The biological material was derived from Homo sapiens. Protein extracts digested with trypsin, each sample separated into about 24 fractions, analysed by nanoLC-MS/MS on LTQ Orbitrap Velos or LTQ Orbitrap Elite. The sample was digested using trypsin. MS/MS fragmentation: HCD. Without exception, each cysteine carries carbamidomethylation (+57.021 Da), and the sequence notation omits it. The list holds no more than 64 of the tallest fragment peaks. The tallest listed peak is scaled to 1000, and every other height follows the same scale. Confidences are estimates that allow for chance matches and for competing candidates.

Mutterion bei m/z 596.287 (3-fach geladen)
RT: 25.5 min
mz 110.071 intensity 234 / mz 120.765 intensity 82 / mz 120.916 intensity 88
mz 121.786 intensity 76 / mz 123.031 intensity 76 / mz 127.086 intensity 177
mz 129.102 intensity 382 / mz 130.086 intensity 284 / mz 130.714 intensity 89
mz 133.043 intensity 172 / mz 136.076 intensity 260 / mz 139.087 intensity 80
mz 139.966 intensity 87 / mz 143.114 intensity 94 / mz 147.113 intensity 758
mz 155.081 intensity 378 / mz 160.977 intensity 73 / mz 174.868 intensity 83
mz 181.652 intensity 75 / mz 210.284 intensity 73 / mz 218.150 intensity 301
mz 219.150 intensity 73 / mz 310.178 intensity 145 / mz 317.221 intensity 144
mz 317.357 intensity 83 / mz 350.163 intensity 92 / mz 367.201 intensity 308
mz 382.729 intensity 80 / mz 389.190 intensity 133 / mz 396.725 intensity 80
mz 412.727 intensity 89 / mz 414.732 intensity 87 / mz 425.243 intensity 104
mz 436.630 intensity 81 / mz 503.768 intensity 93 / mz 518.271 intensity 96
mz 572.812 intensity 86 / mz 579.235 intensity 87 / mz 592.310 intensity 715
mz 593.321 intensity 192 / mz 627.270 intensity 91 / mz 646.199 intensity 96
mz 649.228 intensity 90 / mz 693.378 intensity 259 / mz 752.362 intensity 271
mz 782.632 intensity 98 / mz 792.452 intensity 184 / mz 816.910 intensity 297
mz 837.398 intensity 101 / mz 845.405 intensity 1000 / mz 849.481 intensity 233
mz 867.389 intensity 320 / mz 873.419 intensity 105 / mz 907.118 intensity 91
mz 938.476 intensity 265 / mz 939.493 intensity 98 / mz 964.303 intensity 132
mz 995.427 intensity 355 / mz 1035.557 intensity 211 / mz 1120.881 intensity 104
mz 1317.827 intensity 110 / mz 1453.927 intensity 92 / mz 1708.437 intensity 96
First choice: PGPVRGEVGADCPQGYK
Reliability: very high, 99%
Other possibilities: none
Mods: only the fixed ones; Elemental formula: C76H119N23O25S; Cleavages seen: 9 of 16; Protein: Latent-transforming growth factor beta-binding protein 3 (LTBP3, Q9NS15); Protein positions: 330-346; Organism: Homo sapiens
Fragment assignments: 845.405 -> y16++, 147.113 -> y1, 592.310 -> y5, 129.102 -> y1-H2O, 155.081 -> b2, 995.427 -> y9, 367.201 -> y3, 130.086 -> y1-NH3, 136.076 -> Imm-Y, 693.378 -> b7, 127.086 -> a2, 133.043 -> Imm-C(cam), 310.178 -> y2, 518.271 -> b11++, 396.725 -> b8++